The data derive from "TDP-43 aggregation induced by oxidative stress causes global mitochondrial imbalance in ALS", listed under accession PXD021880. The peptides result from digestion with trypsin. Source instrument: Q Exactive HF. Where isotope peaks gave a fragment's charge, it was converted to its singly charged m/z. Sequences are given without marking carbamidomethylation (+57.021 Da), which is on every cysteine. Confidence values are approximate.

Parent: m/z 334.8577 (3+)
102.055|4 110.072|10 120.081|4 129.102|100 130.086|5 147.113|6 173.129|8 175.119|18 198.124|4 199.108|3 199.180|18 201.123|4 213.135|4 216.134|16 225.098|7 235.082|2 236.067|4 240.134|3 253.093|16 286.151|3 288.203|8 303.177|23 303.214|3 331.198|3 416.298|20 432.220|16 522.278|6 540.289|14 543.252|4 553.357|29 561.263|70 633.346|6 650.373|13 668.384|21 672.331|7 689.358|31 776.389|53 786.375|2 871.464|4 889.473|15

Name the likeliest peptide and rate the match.
ILSKEEQR [0.99]

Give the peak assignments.
102.055 [immonium E]; 173.129 [int. LS-CO]; 175.119 [y1]; 198.124 [int. SK-H2O]; 199.180 [a2]; 201.123 [int. LS]; 216.134 [int. SK]; 286.151 [y2-NH3]; 303.177 [y2]; 432.220 [y3]; 543.252 [y4-H2O]; 561.263 [y4]; 672.331 [y5-NH3]; 689.358 [y5]; 776.389 [y6]; 871.464 [y7-H2O]; 889.473 [y7]

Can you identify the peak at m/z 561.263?
The peak at m/z 561.263 belongs to y4, i.e. the last 4 residues (EEQR), charge 1+.